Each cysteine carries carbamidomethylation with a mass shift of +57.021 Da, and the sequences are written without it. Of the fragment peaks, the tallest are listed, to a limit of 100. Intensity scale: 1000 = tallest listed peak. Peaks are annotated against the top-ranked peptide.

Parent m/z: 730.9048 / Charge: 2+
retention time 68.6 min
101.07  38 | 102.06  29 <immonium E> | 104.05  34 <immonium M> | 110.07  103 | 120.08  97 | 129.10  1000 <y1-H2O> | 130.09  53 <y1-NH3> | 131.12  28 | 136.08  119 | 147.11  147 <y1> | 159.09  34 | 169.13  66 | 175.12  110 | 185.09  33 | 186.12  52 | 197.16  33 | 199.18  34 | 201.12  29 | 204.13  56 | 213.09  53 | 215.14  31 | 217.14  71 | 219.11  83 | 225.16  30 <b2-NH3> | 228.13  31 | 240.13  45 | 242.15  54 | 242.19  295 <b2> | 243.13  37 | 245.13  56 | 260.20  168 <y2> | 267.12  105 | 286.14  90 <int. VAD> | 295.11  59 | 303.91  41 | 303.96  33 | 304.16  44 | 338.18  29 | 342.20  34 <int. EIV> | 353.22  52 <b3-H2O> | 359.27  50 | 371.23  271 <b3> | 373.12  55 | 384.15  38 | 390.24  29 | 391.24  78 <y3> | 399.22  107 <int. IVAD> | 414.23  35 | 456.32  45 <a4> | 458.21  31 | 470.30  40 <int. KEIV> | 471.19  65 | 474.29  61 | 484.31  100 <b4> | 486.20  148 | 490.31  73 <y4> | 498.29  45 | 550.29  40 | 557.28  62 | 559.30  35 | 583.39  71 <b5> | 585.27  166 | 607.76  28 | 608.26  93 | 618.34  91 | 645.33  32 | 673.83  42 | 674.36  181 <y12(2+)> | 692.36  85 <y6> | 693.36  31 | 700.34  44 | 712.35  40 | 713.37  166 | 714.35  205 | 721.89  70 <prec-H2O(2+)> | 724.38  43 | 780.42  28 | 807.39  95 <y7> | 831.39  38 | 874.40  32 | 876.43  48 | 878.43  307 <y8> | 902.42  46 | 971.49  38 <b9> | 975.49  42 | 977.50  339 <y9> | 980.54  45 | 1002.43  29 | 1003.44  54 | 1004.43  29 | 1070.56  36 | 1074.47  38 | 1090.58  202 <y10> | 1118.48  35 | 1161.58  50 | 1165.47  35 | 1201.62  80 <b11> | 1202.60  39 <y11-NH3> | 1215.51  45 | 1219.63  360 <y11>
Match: LKEIVADSDVMLK
Confidence: confident
PTMs: none; Mass error: -0.4 ppm; Intensity explained: 54%; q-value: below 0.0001

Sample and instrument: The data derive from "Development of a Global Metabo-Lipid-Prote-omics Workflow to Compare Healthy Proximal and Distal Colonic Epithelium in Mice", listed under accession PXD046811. This one is from Mus musculus. Digestion: trypsin. Instrument and fragmentation method: Q Exactive HF-X, HCD.